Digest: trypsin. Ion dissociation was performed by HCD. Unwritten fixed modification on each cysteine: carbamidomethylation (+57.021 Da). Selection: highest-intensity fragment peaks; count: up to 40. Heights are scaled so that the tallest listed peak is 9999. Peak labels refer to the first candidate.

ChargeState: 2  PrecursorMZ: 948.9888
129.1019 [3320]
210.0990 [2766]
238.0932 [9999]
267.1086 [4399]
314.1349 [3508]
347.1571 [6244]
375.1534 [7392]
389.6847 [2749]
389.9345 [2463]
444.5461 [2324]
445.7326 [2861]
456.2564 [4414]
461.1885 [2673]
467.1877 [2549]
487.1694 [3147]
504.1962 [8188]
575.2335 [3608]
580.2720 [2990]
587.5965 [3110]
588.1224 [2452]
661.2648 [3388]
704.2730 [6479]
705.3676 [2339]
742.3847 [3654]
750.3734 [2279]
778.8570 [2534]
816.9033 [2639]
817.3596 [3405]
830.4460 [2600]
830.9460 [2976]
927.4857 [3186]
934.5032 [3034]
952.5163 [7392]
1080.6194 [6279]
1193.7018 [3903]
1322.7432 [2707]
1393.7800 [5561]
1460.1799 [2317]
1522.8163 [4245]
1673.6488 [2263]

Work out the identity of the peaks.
{"y4": 456.2564, "y7": 742.3847, "y9": 952.5163, "y10": 1080.6194, "y11": 1193.7018, "y12": 1322.7432, "y13": 1393.7800, "y14": 1522.8163, "y15(2+)": 830.4460, "b2": 238.0932, "b3": 375.1534, "b4": 504.1962, "b5": 575.2335, "b6": 704.2730, "b7": 817.3596, "y1-H2O": 129.1019, "y9-H2O": 934.5032, "b15-NH3(2+)": 816.9033, "a2": 210.0990, "a3": 347.1571, "internal-HE": 267.1086, "internal-HEAE": 467.1877, "y15(2+) M+1": 830.9460}

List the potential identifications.
(+43.01)-GHHEAEIKPLAQSHATK
Assignment confidence: near certain

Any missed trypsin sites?
Count: 0.

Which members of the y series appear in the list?
y4, y7, y9, y10, y11, y12, y13, y14 and y15.

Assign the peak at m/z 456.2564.
The m/z 456.2564 peak is y4, meaning the last 4 residues (HATK), charge 1+.